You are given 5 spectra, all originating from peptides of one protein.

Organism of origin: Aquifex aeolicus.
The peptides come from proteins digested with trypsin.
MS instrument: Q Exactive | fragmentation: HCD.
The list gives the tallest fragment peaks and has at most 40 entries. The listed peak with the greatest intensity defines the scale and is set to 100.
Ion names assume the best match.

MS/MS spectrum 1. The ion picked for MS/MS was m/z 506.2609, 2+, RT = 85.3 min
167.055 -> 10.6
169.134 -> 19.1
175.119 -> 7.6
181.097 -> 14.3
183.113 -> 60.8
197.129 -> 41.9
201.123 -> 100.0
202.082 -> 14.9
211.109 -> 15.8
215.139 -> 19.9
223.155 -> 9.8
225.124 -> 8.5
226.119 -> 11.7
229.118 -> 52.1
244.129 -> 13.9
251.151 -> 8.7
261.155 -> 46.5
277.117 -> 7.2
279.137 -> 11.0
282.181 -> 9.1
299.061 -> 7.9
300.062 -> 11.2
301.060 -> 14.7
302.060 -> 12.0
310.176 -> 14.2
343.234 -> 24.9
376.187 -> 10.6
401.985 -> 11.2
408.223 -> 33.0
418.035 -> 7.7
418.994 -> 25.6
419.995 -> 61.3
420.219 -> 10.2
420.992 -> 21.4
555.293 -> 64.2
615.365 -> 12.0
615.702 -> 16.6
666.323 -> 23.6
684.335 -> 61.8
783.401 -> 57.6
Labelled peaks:
mz,ion
261.155,y2 +NK
408.223,y3 +F
555.293,y4 +F
684.335,y5 +E
783.401,y6 +V
229.118,b2 +EV
244.129,y2-NH3
666.323,y5-H2O
211.109,b2-H2O
310.176,b3-H2O
201.123,a2
277.117,internal EF
376.187,internal VEF
Best match: EVVEFFNK
Est. probability: 0.99
Other contenders: none

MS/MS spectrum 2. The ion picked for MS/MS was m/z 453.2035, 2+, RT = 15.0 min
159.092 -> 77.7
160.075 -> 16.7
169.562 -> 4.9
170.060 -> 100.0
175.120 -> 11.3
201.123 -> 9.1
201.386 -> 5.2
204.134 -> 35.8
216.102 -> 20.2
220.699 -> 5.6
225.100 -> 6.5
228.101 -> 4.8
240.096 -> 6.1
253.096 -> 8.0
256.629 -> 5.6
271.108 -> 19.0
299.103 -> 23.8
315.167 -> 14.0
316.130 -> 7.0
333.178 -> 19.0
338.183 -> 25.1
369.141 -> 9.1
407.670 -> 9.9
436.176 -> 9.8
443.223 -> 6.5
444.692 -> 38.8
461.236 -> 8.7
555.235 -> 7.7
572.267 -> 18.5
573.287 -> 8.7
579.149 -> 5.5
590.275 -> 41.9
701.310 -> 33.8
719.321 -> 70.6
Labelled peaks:
mz,ion
204.134,y2 +GK
333.178,y3 +E
461.236,y4 +Q
590.275,y5 +E
719.321,y6 +E
316.130,b2 +WE
315.167,y3-H2O
443.223,y4-H2O
572.267,y5-H2O
701.310,y6-H2O
444.692,p-NH3^2
159.092,Imm-W
Best match: WEEQEGK
Est. probability: 0.99
Other contenders: none

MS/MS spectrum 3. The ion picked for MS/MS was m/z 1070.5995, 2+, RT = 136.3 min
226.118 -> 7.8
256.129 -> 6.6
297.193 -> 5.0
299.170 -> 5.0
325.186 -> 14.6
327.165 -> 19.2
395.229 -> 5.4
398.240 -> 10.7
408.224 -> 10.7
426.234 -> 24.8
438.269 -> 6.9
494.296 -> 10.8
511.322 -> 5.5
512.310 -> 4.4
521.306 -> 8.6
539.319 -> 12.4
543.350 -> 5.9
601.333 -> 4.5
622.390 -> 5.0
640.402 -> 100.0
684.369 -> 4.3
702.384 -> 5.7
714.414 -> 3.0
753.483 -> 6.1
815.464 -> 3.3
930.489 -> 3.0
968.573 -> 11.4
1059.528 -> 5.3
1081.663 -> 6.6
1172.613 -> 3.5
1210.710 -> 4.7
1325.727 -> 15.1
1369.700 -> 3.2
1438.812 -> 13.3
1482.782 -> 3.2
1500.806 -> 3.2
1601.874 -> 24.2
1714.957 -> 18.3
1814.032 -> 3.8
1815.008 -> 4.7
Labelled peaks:
mz,ion
543.350,y5
640.402,y6 +P
753.483,y7 +L
968.573,y9 +NT
1081.663,y10 +I
1210.710,y11 +E
1325.727,y12 +D
1438.812,y13 +L
1601.874,y14 +Y
1714.957,y15 +I
1814.032,y16 +V
256.129,b3 +TPG
327.165,b4 +A
426.234,b5 +V
539.319,b6 +I
702.384,b7 +Y
815.464,b8 +L
930.489,b9 +D
1059.528,b10 +E
1172.613,b11 +I
1500.806,b14 +NTL
622.390,y6-H2O
408.224,b5-H2O
521.306,b6-H2O
684.369,b7-H2O
1369.700,b13-H2O
1482.782,b14-H2O
299.170,a4
398.240,a5
511.322,a6
226.118,internal PGA
325.186,internal PGAV
395.229,internal LPPS
438.269,internal PGAVI
494.296,internal PPSLV
601.333,internal PGAVIY
Best match: TPGAVIYLDEINTLPPSLVK
Est. probability: 0.99
Other contenders: none

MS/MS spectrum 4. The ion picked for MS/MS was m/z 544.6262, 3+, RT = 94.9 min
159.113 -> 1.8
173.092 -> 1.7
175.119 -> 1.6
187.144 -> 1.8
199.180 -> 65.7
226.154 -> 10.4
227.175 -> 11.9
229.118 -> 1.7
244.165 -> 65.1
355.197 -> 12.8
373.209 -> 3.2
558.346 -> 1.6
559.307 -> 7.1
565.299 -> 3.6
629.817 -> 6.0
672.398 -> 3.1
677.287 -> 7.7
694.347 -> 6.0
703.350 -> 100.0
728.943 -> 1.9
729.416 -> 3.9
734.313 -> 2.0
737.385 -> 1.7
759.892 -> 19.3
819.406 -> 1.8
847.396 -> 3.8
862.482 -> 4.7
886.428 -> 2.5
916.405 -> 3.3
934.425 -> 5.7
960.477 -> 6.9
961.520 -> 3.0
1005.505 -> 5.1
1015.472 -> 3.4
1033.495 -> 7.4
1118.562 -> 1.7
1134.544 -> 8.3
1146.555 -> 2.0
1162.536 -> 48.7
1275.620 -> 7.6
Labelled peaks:
mz,ion
244.165,y2 +PK
373.209,y3 +E
559.307,y5 +SV
672.398,y6 +L
729.416,y7 +G
565.299,y10^2 +RED
629.817,y11^2 +E
703.350,y12^2 +F
759.892,y13^2 +I
227.175,b2 +LI
960.477,b8
226.154,y2-H2O
355.197,y3-H2O
694.347,y12-H2O^2
886.428,b7-NH3
199.180,a2
229.118,internal VE
Best match: LIFEREDGLSVEPK
Est. probability: 0.99
Other contenders: none

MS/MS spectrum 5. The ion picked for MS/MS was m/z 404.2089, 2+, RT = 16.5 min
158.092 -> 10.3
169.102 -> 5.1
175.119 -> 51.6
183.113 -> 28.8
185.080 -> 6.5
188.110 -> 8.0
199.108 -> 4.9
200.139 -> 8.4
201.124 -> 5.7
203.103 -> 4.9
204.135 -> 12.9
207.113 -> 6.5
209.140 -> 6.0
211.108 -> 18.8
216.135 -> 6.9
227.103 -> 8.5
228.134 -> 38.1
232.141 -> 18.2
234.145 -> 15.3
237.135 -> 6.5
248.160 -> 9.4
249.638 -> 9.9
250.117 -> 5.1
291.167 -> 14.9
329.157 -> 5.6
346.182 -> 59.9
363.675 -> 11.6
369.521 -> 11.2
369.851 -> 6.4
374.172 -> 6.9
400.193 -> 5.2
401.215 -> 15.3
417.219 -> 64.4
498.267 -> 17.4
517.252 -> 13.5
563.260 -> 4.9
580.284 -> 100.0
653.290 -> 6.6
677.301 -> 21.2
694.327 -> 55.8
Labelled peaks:
mz,ion
175.119,y1 +R
346.182,y3 +GN
417.219,y4 +A
580.284,y5 +Y
694.327,y6 +N
228.134,b2 +LN
158.092,y1-NH3
329.157,y3-NH3
400.193,y4-NH3
563.260,y5-NH3
677.301,y6-NH3
211.108,b2-NH3
374.172,b3-NH3
200.139,a2
Best match: LNYAGNR
Est. probability: 0.99
Other contenders: none

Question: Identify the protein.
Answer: ATPase dynein-related AAA domain-containing protein (aq_2011, O67811).

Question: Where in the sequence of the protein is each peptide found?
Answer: LNYAGNR (214-220), WEEQEGK (316-322), EVVEFFNK (451-458), LIFEREDGLSVEPK (572-585), TPGAVIYLDEINTLPPSLVK (719-738).

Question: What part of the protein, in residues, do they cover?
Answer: They cover 56 of 938 residues (6%).